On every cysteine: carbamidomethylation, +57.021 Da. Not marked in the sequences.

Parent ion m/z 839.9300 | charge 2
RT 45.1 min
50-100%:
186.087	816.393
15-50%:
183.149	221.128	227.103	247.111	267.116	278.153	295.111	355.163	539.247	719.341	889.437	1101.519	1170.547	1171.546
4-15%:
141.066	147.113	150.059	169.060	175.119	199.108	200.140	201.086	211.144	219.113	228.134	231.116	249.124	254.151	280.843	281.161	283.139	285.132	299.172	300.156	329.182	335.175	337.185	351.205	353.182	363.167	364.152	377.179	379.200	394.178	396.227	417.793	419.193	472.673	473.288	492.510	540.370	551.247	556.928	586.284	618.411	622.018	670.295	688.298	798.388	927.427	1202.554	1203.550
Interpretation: ANLPLPEQPPAASDMK (firm)
Modifications: none | Elemental formula: C73H119N19O24S | Monoisotopic mass: 1677.8396 Da | From protein: Uncharacterized protein (MMYC01_203152, A0A175W3V9) | Observed mass: 1677.845 Da
Explained peaks: 147.113 y(1) | 169.060 b(2)-NH3 | 186.087 b(2) | 278.153 y(2) | 281.161 b(3)-H2O | 299.172 b(3) | 337.185 internal PPAA | 355.163 internal PEQ | 379.200 b(4)-NH3 | 396.227 b(4) | 539.247 internal PPAASD | 551.247 y(5) | 719.341 y(7) | 798.388 y(8)-H2O | 816.393 y(8) | 927.427 y(9)-NH3 | 1170.547 y(11) | 1171.546 y(11) iso1

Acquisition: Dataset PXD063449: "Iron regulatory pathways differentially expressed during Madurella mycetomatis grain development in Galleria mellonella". This one is from Madurella mycetomatis. The digest was prepared with trypsin. Spectra from Q Exactive, fragmentation method HCD.